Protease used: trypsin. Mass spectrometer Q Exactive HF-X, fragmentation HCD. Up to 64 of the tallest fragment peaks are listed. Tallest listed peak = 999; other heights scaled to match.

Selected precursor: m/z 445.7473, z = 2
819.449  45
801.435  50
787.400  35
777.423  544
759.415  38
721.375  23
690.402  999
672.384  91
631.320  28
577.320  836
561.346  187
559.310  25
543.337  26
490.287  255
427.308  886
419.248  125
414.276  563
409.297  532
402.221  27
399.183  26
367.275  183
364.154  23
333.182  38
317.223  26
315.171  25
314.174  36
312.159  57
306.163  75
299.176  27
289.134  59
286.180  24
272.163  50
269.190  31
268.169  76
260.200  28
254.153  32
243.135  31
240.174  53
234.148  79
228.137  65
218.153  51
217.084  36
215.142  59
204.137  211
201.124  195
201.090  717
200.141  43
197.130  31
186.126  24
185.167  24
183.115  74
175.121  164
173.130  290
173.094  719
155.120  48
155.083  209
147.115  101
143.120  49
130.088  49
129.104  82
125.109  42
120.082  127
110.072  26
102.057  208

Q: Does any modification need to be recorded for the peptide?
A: No, none.

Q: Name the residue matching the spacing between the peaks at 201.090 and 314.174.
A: Gap of 113.084 observed, consistent with residue mass 113.084 for leucine or isoleucine (L/I).

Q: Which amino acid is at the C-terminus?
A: R, arginine.

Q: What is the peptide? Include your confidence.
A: {"AELSALMR": "firm, 99%"}

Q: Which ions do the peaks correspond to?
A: y1 (175.121) | y2 (306.163) | y3 (419.248) | y4 (490.287) | y5 (577.320) | y6 (690.402) | y7 (819.449) | b2 (201.090) | b3 (314.174) | y2-NH3 (289.134) | y3-NH3 (402.221) | y5-H2O (559.310) | y7-H2O (801.435) | a2 (173.094) | a3 (286.180) | int LS-CO (173.130) | int LS-H2O (183.115) | int LS (201.124) | int EL-CO (215.142) | int EL (243.135) | int LSA-H2O (254.153) | int LSA (272.163) | imm. E (102.057)